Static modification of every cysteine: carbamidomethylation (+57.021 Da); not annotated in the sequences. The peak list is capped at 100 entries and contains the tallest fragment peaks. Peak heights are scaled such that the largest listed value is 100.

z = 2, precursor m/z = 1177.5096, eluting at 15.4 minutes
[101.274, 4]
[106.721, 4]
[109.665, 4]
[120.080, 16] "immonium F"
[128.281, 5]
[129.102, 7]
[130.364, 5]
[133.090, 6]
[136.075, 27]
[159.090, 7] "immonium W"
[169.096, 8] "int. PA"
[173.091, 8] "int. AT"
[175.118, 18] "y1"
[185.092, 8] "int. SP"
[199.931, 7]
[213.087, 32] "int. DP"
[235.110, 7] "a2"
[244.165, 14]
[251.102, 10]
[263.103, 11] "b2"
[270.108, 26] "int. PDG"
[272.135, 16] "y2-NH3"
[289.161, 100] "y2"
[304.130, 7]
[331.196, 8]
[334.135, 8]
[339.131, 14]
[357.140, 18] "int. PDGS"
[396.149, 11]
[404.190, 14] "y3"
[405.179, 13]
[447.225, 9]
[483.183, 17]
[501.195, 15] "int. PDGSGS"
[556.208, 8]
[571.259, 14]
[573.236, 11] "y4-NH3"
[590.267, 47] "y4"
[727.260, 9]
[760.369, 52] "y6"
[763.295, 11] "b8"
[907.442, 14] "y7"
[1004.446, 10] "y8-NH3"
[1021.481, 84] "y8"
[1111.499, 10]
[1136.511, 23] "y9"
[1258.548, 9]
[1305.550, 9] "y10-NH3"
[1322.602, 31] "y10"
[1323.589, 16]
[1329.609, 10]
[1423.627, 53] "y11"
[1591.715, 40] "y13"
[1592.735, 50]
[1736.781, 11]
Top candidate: FDPDGSGSPATWDNFGIWDNR (confident)
Molecular formula: C105H140N28O35; Calculated mass: 2353.0036 Da; Precursor mass error: +0.4 ppm; Matched intensity: 68%; Cleavages seen: 12 of 20; Precursor neutral mass: 2353.005 Da

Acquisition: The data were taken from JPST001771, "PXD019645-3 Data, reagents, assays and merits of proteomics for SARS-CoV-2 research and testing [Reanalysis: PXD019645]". Peptides were produced with trypsin as the protease. The spectra were recorded on Orbitrap Fusion Lumos.